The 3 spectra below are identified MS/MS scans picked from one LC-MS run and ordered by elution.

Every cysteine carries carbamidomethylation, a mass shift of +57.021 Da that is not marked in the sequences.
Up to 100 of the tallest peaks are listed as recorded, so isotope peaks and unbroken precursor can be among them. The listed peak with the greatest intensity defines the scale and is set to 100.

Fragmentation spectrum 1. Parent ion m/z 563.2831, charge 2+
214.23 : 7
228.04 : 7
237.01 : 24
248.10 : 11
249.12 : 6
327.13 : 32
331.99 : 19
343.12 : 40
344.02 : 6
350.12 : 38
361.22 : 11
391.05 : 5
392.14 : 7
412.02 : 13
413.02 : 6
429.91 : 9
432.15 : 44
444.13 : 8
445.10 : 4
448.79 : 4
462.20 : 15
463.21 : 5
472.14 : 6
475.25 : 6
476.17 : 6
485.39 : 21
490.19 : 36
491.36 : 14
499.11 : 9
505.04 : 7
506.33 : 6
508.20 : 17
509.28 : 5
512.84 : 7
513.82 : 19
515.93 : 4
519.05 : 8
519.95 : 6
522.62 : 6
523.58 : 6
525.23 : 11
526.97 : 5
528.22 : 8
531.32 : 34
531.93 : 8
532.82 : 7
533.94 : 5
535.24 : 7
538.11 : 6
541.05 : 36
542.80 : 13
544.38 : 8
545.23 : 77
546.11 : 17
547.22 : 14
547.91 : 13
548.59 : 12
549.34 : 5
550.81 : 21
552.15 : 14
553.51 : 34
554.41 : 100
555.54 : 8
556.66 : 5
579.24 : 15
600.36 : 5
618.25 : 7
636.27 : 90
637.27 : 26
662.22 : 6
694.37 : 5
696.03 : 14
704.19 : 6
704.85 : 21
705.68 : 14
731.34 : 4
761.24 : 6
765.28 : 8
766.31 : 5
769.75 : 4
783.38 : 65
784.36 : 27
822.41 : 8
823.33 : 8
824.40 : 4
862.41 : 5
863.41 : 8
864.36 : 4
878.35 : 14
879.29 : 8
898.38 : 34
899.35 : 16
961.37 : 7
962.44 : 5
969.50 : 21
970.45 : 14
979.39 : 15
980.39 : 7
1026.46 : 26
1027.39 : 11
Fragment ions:
ion	m/z
precursor-H2O^2+	554.41
y6	636.27
y7	783.38
b4	343.12
b5	490.19
y8	898.38
y7 13C	784.36
y6 13C	637.27
y10	1026.46
y9	969.50
y9^2+	485.39
y10^2+	513.82
y4	508.20
y8 13C	899.35
a5	462.20
b10	979.39
y5	579.24
b5 13C	491.36
b9	878.35
y9 13C	970.45
y10 13C	1027.39
y2	248.10
y3	361.22
b9 13C	879.29
b8	765.28
b3	228.04
b10 13C	980.39
b10-H2O	961.37
y7^2+	392.14
b5-H2O	472.14
y4 13C	509.28
b10-H2O 13C	962.44
Best hit: VGADFGAM[Oxidation]LTK
ID confidence: 0.99
PTMs: oxidation on M8
Formula: C49H80N12O16S

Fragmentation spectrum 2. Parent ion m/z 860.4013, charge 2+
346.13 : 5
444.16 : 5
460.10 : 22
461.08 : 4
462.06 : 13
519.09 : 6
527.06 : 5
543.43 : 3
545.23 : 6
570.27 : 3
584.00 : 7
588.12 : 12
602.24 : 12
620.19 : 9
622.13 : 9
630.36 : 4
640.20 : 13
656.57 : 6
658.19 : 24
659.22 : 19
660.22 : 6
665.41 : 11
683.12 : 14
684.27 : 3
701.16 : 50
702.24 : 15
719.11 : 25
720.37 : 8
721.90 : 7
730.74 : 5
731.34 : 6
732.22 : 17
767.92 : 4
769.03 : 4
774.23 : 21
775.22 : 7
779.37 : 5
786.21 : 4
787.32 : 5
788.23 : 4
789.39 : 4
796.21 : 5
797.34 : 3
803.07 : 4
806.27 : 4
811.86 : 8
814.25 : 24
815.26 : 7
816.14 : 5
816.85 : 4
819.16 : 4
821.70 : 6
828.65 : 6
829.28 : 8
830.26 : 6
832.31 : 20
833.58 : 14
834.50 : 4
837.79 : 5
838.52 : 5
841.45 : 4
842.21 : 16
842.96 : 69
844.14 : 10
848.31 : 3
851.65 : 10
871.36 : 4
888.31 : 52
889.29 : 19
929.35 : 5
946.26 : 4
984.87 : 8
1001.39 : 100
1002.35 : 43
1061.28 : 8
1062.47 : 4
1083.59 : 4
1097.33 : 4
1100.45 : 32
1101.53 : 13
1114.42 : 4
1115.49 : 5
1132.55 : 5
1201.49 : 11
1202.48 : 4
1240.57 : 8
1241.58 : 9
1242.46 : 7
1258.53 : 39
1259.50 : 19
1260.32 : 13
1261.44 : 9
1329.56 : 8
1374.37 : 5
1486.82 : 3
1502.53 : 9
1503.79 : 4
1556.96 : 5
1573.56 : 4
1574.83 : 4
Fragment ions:
ion	m/z
y9	1001.39
y8	888.31
b8-H2O	701.16
y9 13C	1002.35
y12	1258.53
y10	1100.45
b8	719.11
b9-H2O	814.25
y4	460.10
y7	774.23
b9	832.31
y8 13C	889.29
y6	659.22
y12 13C	1259.50
b8-H2O 13C	702.24
y10 13C	1101.53
b5	462.06
b7-H2O	602.24
y5	588.12
y11	1201.49
y13^2+	665.41
b15	1502.53
b7	620.19
y12-NH3	1241.58
y12-H2O	1240.57
b11	1061.28
y13	1329.56
y7 13C	775.22
b9-H2O 13C	815.26
y6 13C	660.22
b6	519.09
b14	1374.37
b10-NH3	929.35
b5-H2O	444.16
y14^2+	730.74
y3	346.13
y11 13C	1202.48
b16	1573.56
b10	946.26
b11 13C	1062.47
y4 13C	461.08
b12-H2O	1114.42
y8-NH3	871.36
y16^2+	816.85
y5-H2O	570.27
Best hit: SGDMAGTVLNDAQNQAK
ID confidence: 0.99
PTMs: none
Formula: C68H114N22O28S

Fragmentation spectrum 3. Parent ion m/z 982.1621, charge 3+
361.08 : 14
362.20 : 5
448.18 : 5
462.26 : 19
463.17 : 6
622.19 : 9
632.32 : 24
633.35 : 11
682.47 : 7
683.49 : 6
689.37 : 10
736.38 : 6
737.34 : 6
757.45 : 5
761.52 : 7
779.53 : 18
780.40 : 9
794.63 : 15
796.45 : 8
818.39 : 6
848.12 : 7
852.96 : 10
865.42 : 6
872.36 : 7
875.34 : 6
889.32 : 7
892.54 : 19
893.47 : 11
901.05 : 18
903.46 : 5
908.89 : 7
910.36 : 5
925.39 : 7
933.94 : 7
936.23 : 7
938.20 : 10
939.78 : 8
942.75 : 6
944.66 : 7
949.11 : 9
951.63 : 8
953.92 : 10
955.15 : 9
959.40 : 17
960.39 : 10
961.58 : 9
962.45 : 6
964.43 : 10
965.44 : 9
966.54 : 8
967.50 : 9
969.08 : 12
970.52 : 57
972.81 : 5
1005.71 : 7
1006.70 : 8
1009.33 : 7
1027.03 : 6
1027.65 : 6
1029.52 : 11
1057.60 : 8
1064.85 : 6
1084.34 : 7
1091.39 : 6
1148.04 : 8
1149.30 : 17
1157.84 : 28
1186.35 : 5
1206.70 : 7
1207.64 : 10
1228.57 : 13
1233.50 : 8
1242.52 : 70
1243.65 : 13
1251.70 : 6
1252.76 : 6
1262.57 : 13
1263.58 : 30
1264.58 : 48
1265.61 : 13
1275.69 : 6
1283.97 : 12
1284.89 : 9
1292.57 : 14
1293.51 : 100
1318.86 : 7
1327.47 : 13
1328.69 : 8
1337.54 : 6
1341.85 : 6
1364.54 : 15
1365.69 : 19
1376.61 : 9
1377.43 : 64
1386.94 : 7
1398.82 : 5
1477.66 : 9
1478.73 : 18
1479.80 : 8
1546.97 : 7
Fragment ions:
ion	m/z
y26-H2O^2+	1293.51
b25^2+	1242.52
b20^2+	970.52
y6 or b6	632.32
y8	892.54
y4	462.26
y7	779.53
b10-NH3	959.40
b13	1364.54
y3	361.08
b26^2+	1292.57
y12	1262.57
y8 13C	893.47
b7	689.37
b10-NH3 13C	960.39
y7 13C	780.40
b28-H2O^2+	1376.61
b9	889.32
y9	1005.71
b9-NH3	872.36
y4 13C	463.17
b21^2+	1027.03
b12	1251.70
b8	818.39
Best hit: LLNGSFGEASFQIGSSSGEAIIM[Oxidation]GLTSVR
ID confidence: 0.90
PTMs: oxidation on M23
Formula: C127H206N34O44S

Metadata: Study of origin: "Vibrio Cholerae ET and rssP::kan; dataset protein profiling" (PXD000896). Source species: Vibrio cholerae. Conditions of this sample: strain: N16961 (El Tor O1); material: culture supernatant; genotype: rssP::kan (rhombosortase VC1981 insertion mutant); medium: LB broth; fraction: gel segment 10. The peptides result from digestion with trypsin. The instrument used was LTQ Orbitrap Velos. Low-resolution MS/MS; allow 0.5 m/z on fragment masses.